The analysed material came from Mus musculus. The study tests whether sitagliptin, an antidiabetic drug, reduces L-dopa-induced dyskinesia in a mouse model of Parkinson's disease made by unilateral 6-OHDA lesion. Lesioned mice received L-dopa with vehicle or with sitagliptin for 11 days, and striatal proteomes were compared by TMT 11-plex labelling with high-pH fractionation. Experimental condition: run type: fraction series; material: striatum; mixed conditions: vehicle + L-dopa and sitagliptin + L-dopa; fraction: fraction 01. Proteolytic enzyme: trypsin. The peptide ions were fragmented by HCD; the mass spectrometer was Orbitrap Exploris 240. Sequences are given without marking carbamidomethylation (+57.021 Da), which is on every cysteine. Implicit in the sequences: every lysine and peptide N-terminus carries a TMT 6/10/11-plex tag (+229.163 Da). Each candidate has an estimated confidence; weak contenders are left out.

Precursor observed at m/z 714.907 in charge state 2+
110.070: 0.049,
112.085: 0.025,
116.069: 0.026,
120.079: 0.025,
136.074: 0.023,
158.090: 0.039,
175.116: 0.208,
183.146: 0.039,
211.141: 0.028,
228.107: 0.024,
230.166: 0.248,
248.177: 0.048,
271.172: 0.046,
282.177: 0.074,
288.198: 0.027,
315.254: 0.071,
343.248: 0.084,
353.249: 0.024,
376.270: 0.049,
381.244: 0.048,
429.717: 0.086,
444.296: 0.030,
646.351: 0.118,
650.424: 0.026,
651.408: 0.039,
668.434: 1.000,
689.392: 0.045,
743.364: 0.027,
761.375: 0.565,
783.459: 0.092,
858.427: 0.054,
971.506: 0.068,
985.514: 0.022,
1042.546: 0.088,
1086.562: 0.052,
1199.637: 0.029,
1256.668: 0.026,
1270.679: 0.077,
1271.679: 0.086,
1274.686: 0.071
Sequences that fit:
1. LTSDDPLAVLR | 99%
PTMs: only the fixed ones
Molecular formula: C60[13C]4H110N15[15N]O20
Monoisotopic mass: 1427.8187 Da
Species: Mus musculus
Peak assignments: 668.434 -> y6+, 761.375 -> b5+, 230.166 -> whole tag, 175.116 -> y1+, 646.351 -> b4+, 783.459 -> y7+, 1042.546 -> b8+, 343.248 -> b1+, 282.177 -> int(PLA), 315.254 -> a1+, 971.506 -> b7+, 858.427 -> b6+, 1086.562 -> y10+, 381.244 -> int(PLAV), 271.172 -> y2-NH3+, 158.090 -> y1-NH3+, 183.146 -> int(PL-CO), 651.408 -> y6-NH3+, 444.296 -> b2+, 211.141 -> int(PL), 743.364 -> b5-H2O+, 288.198 -> y2+, 112.085 -> immonium R-NH3, 985.514 -> y9+